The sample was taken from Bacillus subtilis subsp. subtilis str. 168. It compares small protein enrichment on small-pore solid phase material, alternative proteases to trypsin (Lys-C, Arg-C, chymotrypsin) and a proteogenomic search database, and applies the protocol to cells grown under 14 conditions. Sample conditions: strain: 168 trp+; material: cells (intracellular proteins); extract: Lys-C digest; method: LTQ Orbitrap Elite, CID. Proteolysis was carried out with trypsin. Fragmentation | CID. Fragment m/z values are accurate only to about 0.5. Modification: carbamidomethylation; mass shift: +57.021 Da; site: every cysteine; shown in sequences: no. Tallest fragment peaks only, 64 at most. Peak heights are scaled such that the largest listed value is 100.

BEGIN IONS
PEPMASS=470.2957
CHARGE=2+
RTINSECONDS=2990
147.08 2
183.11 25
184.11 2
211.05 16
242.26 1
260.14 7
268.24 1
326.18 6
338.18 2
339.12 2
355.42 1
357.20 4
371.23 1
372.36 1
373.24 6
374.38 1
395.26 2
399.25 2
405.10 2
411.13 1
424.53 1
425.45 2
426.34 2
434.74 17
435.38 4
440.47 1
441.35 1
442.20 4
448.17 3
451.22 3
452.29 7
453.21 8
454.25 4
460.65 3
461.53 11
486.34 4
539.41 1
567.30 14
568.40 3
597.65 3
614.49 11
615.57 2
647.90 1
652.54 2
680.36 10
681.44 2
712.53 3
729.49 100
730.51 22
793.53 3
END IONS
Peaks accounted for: 260.14 = y2 +LK, 373.24 = y3 +I, 486.34 = y4 +L, 614.49 = y5 +Q, 729.49 = y6 +D, 211.05 = b2 +(+26)-AL, 326.18 = b3 +D, 454.25 = b4 +Q, 567.30 = b5 +L, 680.36 = b6 +I, 793.53 = b7 +L, 183.11 = a2, 461.53 = p-H2O 2+, 374.38 = y3 13C, 568.40 = b5 13C, 615.57 = y5 13C, 681.44 = b6 13C, 730.51 = y6 13C
Proposed peptide: (+26)-ALDQLILK, likely